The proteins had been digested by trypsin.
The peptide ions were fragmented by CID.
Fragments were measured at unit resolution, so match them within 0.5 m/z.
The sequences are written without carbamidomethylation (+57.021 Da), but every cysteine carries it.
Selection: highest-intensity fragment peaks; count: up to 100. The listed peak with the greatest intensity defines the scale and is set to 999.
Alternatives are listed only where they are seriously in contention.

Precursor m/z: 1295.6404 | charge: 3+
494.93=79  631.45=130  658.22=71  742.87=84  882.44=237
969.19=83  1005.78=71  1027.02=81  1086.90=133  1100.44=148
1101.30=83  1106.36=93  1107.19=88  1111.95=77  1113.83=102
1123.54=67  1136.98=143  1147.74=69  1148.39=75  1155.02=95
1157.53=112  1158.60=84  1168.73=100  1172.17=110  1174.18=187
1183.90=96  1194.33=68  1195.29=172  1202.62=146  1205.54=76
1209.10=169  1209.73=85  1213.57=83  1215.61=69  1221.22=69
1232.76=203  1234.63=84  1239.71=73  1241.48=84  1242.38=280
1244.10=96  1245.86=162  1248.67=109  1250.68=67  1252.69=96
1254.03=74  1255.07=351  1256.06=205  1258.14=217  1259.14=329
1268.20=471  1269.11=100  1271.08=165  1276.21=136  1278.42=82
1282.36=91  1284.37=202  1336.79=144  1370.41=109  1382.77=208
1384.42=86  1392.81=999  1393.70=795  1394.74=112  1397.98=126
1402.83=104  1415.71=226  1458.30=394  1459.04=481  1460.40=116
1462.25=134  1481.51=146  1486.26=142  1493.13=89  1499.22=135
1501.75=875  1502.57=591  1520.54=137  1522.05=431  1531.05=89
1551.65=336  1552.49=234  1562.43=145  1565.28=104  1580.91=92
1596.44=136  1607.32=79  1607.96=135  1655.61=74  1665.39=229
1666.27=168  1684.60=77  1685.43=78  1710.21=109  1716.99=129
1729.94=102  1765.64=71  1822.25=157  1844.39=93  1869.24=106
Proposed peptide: LQAIEDLVSMPDIFMDTSYAIAMHFNLSTSQVPAK picked at isotope +1 (speculative)
Measured neutral mass: 3883.899 Da (M+1 peak)
Fragment ions: 1392.81 [y25++], 1501.75 [y27++], 1458.30 [y26++], 1551.65 [y28++], 882.44 [b8], 1665.39 [y30++], 1822.25 [y33++], 1100.44 [b10], 1607.96 [y29++], 1729.94 [y31++], 1168.73 [b21-H2O++], 1101.30 [b10 isotope], 1213.57 [b22++], 1111.95 [b20-H2O++], 1221.22 [y22-H2O++]